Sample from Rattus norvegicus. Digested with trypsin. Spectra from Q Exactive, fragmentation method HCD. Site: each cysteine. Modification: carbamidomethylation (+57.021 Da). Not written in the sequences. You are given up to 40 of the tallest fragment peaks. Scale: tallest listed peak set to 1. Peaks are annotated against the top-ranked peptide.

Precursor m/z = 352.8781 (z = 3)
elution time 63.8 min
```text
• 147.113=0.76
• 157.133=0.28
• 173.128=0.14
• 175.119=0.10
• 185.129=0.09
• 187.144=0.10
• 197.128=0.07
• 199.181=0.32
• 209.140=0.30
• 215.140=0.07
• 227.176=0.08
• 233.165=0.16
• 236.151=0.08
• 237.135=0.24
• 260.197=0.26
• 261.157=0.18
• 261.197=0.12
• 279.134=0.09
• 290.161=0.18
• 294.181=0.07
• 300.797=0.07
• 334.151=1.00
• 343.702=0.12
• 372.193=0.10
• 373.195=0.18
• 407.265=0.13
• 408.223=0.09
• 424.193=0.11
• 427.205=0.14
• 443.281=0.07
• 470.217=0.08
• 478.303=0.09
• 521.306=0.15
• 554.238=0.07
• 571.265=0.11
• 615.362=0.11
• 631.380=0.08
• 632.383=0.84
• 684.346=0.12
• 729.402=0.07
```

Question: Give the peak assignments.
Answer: 147.11 [y(1) +K], 260.20 [y(2) +I], 407.27 [y(3) +F], 478.30 [y(4) +A], 615.36 [y(5) +H], 729.40 [y(6) +N], 227.18 [b(2) +LL], 199.18 [a(2)], 424.19 [TNHA internal], 470.22 [NHAF internal]

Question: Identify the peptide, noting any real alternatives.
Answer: LLTNHAFIK
Chance of being right: 99%

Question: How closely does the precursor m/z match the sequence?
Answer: Theoretical m/z = 352.8782, thus error = -0.3 ppm.